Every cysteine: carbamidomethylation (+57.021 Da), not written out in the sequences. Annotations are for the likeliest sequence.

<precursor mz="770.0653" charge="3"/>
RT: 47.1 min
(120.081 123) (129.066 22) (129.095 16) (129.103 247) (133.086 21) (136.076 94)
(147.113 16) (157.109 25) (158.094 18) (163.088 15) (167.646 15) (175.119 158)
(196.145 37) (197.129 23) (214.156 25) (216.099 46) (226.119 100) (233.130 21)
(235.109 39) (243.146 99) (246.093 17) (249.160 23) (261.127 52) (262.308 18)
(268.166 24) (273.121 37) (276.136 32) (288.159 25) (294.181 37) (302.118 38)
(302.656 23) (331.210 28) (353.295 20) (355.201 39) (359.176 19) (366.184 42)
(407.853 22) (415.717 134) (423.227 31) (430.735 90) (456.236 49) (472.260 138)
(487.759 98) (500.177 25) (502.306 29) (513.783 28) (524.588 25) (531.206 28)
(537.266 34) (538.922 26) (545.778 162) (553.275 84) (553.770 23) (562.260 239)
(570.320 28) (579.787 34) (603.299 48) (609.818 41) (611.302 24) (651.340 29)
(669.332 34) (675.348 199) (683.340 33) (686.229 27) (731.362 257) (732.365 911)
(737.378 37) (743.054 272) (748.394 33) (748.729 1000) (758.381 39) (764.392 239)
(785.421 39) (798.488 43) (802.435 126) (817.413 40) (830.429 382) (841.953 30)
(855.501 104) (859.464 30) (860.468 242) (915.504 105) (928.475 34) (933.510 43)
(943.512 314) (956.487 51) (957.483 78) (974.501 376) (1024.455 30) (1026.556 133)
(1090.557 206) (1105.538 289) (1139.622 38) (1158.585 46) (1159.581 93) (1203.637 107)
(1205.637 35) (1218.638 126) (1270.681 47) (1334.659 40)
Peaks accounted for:
y1 175.12
y5 562.26
y6 675.35
y7 732.37
y8 860.47
y8++ 430.74
y9 974.50
y9++ 487.76
y10 1105.54
y10++ 553.28
y11 1218.64
y11++ 609.82
y12++ 683.34
b4 456.24
b5 603.30
b6 731.36
b6++ 366.18
b7 830.43
b7++ 415.72
b8 943.51
b8++ 472.26
b9 1090.56
b9++ 545.78
b10 1203.64
b11 1334.66
b14++ 817.41
y1-H2O 157.11
y1-NH3 158.09
y5-NH3++ 273.12
y9-H2O 956.49
y9-NH3 957.48
y12-CH4SO++ 651.34
b3-NH3++ 163.09
b9-CH4SO 1026.56
b9-NH3++ 537.27
b11-CH4SO 1270.68
a7 802.44
parent-CH4SO+++ 748.73
parent-NH3+++ 764.39
int(NK) 243.15
int(MN) 246.09
int(LM(ox)) 261.13
int(FQ) 276.14
int(IMN) 359.18
immonium F 120.08
Putative peptide: RGQNFQVLM(ox)IMNKGLGSNER
How sure: near certain
Modified residues: oxidation on M9 | Chemical formula: C96H162N32O30S2 | Calculated mass: 2307.1576 Da | Species: Homo sapiens | Precursor neutral mass: 2307.174 Da | Order not fixed by the main ion series: R1-N4, G16-E19

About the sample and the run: Species of origin: Homo sapiens. The proteins underwent trypsin digestion. Tandem mass spectra were obtained by HCD.